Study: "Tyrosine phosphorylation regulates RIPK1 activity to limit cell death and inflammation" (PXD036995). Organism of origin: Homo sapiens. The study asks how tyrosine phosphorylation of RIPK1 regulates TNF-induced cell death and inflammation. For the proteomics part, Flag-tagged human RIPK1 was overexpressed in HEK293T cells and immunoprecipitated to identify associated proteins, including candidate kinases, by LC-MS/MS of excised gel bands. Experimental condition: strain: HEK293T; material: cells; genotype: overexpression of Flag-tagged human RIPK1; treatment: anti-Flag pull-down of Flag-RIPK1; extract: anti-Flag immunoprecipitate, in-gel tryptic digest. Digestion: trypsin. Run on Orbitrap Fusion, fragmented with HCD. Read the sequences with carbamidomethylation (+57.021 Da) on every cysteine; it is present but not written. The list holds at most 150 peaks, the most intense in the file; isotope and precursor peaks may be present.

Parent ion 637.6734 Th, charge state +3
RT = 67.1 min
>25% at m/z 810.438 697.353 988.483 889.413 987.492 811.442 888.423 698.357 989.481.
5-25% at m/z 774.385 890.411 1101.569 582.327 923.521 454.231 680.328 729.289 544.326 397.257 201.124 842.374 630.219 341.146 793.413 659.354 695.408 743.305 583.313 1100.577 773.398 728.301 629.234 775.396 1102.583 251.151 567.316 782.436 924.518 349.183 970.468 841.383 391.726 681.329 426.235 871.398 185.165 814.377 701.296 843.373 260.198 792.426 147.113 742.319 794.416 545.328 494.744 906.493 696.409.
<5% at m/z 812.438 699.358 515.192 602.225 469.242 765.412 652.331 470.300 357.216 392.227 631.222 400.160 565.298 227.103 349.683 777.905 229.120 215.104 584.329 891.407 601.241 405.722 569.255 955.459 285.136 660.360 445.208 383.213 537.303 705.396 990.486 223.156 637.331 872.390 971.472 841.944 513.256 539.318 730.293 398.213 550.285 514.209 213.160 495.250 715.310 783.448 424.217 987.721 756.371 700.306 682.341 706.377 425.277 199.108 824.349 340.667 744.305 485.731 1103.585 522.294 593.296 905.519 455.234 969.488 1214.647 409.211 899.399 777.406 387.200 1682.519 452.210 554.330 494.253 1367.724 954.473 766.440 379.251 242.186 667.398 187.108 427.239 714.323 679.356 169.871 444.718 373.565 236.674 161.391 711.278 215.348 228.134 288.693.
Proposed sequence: DLKPENILVDNDFHIK selected as M+1 [high, 90%]
Mods: none
Calculated monoisotopic mass: 1908.9945 Da
Bond coverage: 13 of 15
Measured neutral mass: 1909.998 Da (M+1 peak)
Assigned peaks: 147.113 (y1), 185.165 (int LV-CO), 187.108 (int VD-CO), 199.108 (int PE-CO), 201.124 (a2), 213.160 (int LV), 215.104 (int VD), 223.156 (int HI-CO), 227.103 (int PE), 228.134 (int NI), 229.120 (b2), 242.186 (y2-H2O), 251.151 (int HI), 260.198 (y2), 285.136 (int FH), 340.667 (b6-NH3++), 341.146 (int PEN), 349.183 (b6++), 349.683 (b6++ isotope), 357.216 (b3), 387.200 (y6++), 397.257 (y3), 400.160 (int DFH), 405.722 (b7++), 444.718 (y7++), 454.231 (int PENI), 455.234 (int PENI isotope), 469.242 (int KPEN), 485.731 (y8-NH3++), 494.253 (y8++), 514.209 (int NDFH), 544.326 (y4), 545.328 (y4 isotope), 565.298 (b5-H2O), 567.316 (int PENIL), 583.313 (b5), 659.354 (y5), 660.360 (y5 isotope), 680.328 (b6-NH3), 681.329 (b6-NH3 isotope), 697.353 (b6), 698.357 (b6 isotope), 699.358 (b6 2nd isotope), 756.371 (y6-NH3), 773.398 (y6), 777.406 (y13++), 777.905 (y13++ isotope), 792.426 (b7-H2O), 793.413 (b7-NH3), 794.416 (b7-NH3 isotope), 810.438 (b7), 811.442 (b7 isotope), 812.438 (b7 2nd isotope), 871.398 (y7-NH3), 888.423 (y7), 905.519 (b8-H2O), 906.493 (b8-NH3), 923.521 (b8), 924.518 (b8 isotope), 969.488 (y8-H2O), 970.468 (y8-NH3), 971.472 (y8-NH3 isotope), 987.492 (y8), 1100.577 (y9)